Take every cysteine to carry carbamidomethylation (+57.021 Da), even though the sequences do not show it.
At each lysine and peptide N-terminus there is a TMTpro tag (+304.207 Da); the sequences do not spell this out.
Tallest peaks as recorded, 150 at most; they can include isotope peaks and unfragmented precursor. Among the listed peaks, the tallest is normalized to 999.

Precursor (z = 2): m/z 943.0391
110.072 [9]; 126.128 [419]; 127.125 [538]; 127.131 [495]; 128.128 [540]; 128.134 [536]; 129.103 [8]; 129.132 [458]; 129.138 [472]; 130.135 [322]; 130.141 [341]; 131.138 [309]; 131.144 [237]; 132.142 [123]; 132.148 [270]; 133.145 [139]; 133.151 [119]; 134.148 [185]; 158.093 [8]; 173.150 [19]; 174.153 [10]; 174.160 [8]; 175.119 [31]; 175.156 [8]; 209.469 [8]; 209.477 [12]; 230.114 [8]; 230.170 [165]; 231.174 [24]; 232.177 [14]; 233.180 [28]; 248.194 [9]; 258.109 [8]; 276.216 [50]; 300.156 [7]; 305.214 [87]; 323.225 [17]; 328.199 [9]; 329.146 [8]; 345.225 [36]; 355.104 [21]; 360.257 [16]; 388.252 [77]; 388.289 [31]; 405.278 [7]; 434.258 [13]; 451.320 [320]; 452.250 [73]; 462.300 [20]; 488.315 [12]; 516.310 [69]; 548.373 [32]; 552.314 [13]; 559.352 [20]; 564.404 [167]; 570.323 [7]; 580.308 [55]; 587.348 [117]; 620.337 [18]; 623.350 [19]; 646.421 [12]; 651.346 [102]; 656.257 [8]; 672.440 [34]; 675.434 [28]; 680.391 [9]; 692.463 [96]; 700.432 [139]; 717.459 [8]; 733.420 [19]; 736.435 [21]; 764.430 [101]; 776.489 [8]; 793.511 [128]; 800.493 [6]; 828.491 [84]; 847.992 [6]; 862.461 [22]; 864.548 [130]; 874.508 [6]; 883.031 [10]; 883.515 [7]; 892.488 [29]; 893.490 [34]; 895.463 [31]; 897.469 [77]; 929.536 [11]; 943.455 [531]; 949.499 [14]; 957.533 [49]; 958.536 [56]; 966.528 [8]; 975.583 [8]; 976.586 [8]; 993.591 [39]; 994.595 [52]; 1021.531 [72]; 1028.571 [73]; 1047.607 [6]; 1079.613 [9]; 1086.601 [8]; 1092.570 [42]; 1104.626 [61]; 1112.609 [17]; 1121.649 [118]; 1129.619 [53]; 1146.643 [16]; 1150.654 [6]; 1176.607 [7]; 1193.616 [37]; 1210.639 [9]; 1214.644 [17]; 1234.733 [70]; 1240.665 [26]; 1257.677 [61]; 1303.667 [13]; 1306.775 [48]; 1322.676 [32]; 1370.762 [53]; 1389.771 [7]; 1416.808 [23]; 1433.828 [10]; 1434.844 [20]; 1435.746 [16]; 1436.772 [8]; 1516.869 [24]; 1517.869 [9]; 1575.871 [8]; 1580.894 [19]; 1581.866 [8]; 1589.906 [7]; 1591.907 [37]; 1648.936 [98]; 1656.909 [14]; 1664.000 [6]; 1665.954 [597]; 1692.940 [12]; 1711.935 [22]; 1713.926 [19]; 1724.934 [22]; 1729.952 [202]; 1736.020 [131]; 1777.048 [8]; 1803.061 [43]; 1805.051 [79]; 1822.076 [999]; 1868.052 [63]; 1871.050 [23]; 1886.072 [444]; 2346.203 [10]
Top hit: M(+15.99)QAIQEATQLK (99%)
Calculated mass: 1884.0636 Da | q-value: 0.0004 | Protein match: Plectin isoform X1 (LOC103048428, A0A9F3QTW4) | Residues: 2316-2326 | Organism: Python bivittatus | Neutral mass: 1884.064 Da | Stretches of unproven order: none
Interpreted peaks: 451.32 y_1 | 564.40 y_2 | 692.46 y_3 | 793.51 y_4 | 864.55 y_5 | 993.59 y_6 | 1121.65 y_7 | 1234.73 y_8 | 1433.83 y_10 | 452.25 b_1 | 580.31 b_2 | 651.35 b_3 | 764.43 b_4 | 892.49 b_5 | 1021.53 b_6 | 1092.57 b_7 | 1193.62 b_8 | 675.43 y_3-NH3 | 776.49 y_4-NH3 | 975.58 y_6-H2O | 1104.63 y_7-NH3 | 1416.81 y_10-NH3 | 516.31 b_2-CH4SO | 587.35 b_3-CH4SO | 700.43 b_4-CH4SO | 828.49 b_5-CH4SO | 957.53 b_6-CH4SO | 1028.57 b_7-CH4SO | 1129.62 b_8-CH4SO | 1257.68 b_9-CH4SO | 1303.67 b_9-H2O | 1370.76 b_10-CH4SO | 552.31 a_2 | 623.35 a_3 | 736.44 a_4 | 329.15 internal QEA | 305.21 intact tag | 126.13 reporter | 127.13 reporter | 127.13 reporter | 128.13 reporter | 128.13 reporter | 129.13 reporter | 129.14 reporter | 130.14 reporter | 130.14 reporter | 131.14 reporter | 131.14 reporter | 132.14 reporter | 132.15 reporter | 133.15 reporter | 133.15 reporter | 134.15 reporter | 958.54 b_6-CH4SO M+1 | 976.59 y_6-H2O M+1

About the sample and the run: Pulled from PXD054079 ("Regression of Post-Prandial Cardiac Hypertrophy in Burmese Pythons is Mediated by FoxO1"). Material from Python bivittatus was analysed. Recorded for this sample: material: heart ventricle tissue; mixed: pooled feeding timepoints (TMT multiplex). Proteins were digested with trypsin. Instrument = Q Exactive HF-X. The peak lists were processed by MaxQuant, which moves fragments of known charge to their 1+ m/z.